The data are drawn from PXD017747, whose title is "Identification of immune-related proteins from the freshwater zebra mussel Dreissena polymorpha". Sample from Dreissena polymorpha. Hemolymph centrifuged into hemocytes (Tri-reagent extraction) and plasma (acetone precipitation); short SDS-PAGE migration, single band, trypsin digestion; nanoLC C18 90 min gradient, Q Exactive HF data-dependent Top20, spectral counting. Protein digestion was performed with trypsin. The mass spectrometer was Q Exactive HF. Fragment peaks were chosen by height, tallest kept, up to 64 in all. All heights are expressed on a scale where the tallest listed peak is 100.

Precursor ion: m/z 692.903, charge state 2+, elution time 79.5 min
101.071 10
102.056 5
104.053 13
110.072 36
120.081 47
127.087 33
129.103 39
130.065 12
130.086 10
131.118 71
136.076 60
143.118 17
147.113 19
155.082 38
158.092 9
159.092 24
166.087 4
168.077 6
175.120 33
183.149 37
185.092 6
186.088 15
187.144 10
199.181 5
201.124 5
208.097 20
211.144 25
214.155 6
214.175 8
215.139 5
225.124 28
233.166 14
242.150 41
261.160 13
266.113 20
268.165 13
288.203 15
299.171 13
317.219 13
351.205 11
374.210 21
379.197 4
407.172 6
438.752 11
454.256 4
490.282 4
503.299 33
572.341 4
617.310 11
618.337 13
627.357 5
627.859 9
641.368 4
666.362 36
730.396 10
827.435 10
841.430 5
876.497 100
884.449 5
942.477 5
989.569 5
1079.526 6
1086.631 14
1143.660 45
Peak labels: 147.113: y1, 317.219: y3, 503.299: y4, 666.362: y5, 876.497: y7, 438.752: y7++, 989.569: y8, 1086.631: y9, 1143.660: y10, 572.341: y10++, 242.150: b2, 299.171: b3, 129.103: y1-H2O, 130.086: y1-NH3, 225.124: b2-NH3, 379.197: b4-NH3, 214.155: a2, 127.087: int GP-CO, 155.082: int GP, 158.092: int QG-CO, 183.149: int PL-CO, 186.088: int QG, 211.144: int PL, 268.165: int GPL, 374.210: int PIY, 407.172: int YWG, 617.310: int PIYWG, 730.396: int PIYWGL, 101.071: Imm-Q, 136.076: Imm-Y, 159.092: Imm-W
Putative peptide: IQGPLPIYWGLK
Conf.: confident, 99%
Alternative assignments: none
PTMs: none; Theoretical neutral mass: 1383.7915 Da; Cleavages seen: 8 of 11; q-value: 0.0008; Precursor neutral mass: 1383.791 Da; Order not shown by the fragments: I1-Q2, P6-I7, G10-L11